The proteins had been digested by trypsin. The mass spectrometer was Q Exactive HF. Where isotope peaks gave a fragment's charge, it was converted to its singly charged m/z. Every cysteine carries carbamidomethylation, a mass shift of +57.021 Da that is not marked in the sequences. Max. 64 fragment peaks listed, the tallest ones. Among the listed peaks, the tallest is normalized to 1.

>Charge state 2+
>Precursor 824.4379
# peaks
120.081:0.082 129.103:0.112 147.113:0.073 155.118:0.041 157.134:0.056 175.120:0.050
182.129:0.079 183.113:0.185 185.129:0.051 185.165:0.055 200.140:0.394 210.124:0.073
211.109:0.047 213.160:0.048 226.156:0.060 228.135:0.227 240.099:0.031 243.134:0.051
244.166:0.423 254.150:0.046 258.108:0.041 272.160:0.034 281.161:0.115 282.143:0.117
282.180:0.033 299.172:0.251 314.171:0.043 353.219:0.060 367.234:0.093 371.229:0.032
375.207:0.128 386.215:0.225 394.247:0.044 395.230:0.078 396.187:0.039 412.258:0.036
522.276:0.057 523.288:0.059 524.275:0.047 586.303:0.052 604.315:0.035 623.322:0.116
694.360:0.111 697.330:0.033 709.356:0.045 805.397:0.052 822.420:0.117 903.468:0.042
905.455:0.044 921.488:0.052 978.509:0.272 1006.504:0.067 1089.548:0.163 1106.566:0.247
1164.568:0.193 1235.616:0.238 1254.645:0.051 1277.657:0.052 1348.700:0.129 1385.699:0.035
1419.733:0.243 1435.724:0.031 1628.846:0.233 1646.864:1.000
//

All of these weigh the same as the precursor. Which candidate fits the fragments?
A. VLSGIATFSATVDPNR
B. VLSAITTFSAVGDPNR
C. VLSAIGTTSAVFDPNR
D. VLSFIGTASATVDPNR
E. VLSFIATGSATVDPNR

C, namely VLSAIGTTSAVFDPNR. b and y ion matches: 6 for A, 8 for B, 10 for C, 5 for D and 5 for E.

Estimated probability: 0.98
Assigned peaks:
y3	386.215
y11	1164.568
y10-H2O	1089.548
y13	1348.700
immonium F	120.081
y9	1006.504
b4-H2O	353.219
a2	185.165
y12	1277.657
y1	175.120
b2	213.160
y14-H2O^2	709.356
y8	905.455
b3-H2O	282.180
b4	371.229
y14	1435.724
Likely co-fragmented peptide: QVALEQGVQATFMPK/2 at m/z 823.93, with y1 147.113, b2 228.135, y2 244.166, b3 299.172, y3 375.207, b4 412.258, y4 522.276, y5 623.322, y6 694.360, y7 822.420, y8 921.488, y9 978.509, y10 1106.566, y11 1235.616, y13 1419.733